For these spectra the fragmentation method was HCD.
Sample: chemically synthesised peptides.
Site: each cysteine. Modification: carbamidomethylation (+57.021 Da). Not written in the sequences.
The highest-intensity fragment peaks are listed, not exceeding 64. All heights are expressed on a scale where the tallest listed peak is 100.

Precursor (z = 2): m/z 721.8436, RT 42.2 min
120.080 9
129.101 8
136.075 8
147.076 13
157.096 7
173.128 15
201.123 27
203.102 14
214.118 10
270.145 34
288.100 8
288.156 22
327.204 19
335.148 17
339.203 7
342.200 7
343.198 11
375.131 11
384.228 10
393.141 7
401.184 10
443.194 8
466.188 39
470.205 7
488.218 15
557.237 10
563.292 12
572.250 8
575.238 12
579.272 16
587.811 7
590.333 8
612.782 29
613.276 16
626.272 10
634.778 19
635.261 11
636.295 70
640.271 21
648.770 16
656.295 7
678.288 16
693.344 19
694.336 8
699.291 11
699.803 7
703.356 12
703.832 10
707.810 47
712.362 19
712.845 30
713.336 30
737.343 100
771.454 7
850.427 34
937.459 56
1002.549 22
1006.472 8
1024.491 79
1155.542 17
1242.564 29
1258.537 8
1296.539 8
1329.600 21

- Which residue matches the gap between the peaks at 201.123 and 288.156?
  Measured gap 87.033 versus residue mass 87.032: a match to serine (S).

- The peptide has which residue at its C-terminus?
  C, cysteine.

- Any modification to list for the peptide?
  No reportable modification.

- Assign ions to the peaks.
  335.148 -> y2+; 466.188 -> y3+; 579.272 -> y4+; 636.295 -> y5+; 737.343 -> y6+; 850.427 -> y7+; 937.459 -> y8+; 1024.491 -> y9+; 1242.564 -> y11+; 1329.600 -> y12+; 201.123 -> b2+; 288.156 -> b3+; 1006.472 -> y9-H2O+; 612.782 -> y11-H2O++; 613.276 -> y11-NH3++; 656.295 -> y12-H2O++; 270.145 -> b3-H2O+; 401.184 -> b4-H2O+; 488.218 -> b5-H2O+; 173.128 -> a2+; 713.336 -> precursor-NH3++; 393.141 -> internal SSMS

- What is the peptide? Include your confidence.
  ISSMSSLTGIMRC, 99%

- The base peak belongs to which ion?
  The m/z 737.343 peak is y6+, meaning the last 6 residues (TGIMRC), charge 1+.

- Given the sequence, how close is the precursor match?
  Since the calculated m/z is 721.8436, the error works out to -0.1 ppm.

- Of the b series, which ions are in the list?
  b2 and b3.

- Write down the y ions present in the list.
  y2, y3, y4, y5, y6, y7, y8, y9, y11 and y12.